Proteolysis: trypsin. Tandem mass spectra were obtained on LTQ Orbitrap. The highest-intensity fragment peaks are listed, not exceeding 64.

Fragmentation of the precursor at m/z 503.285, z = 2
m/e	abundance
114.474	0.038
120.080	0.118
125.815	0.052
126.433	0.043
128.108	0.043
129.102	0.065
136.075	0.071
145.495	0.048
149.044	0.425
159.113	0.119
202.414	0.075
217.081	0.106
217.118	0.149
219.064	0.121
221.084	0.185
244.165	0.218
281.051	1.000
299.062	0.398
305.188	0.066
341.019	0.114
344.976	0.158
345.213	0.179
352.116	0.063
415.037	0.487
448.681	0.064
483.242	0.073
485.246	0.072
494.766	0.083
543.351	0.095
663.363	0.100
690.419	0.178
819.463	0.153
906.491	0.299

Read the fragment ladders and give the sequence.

In neutral form, the 2+ precursor at m/z 503.285 has a mass of 1004.555 Da.

In the y series, reading runs from the C-terminus and begins at water plus a proton (19.018):
y2 244.165: +225.147 = a mass that would fit K + P
y3 345.213: +101.048 = T
y5 543.351: +198.138 = a gap consistent with V + V
y6 690.419: +147.068 = F
y7 819.463: +129.044 = E
y8 906.491: +87.028 = S
MH+ exceeds the last y ion by 99.07, corresponding to V

Sequence with mass gaps: VSEF{198.138}T{225.147}.

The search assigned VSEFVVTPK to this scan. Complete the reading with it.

198.138 Da is VV, whose residues add up to 198.137.
225.147 Da is PK, whose residues add up to 225.148.
Whole peptide: calculated 1004.554 Da, measured 1004.555.

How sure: very strong, 99%
Ion assignments:
- 244.165: y2
- 345.213: y3
- 543.351: y5
- 690.419: y6
- 819.463: y7
- 906.491: y8
- 129.102: y1-H2O
- 159.113: a2
- 494.766: p-NH3 2+
- 120.080: immonium F